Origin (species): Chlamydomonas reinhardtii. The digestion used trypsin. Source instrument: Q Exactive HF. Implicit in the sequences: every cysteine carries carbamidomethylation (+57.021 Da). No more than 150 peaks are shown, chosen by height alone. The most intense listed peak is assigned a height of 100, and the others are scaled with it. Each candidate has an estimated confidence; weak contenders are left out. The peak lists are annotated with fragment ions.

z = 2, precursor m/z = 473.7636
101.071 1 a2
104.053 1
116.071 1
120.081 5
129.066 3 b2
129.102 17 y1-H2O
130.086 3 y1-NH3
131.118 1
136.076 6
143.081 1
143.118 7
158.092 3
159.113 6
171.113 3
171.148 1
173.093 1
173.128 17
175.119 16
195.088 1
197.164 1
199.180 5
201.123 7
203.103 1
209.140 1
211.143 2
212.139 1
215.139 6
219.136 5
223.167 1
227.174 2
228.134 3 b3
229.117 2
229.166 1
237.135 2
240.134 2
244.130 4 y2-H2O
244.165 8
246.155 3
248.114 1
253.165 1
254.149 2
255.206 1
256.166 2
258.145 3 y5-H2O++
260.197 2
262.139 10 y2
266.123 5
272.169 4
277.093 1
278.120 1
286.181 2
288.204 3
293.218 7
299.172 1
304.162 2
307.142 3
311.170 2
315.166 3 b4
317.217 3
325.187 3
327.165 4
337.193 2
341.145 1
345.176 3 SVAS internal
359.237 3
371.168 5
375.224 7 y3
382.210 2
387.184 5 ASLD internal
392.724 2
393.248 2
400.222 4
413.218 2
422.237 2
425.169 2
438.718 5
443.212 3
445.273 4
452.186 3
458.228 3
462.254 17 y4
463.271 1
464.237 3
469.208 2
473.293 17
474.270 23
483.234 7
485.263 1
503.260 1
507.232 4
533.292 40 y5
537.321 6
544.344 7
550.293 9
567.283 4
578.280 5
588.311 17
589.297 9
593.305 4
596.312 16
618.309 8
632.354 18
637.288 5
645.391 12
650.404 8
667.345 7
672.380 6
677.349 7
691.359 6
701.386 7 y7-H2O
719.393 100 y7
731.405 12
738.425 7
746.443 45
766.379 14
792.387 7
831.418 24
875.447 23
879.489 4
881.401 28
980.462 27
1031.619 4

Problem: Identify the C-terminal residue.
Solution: Lysine, symbol K.

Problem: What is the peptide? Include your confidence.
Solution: AGVSVASLDK (secure, 99%)

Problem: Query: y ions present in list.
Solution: y2, y3, y4, y5 and y7.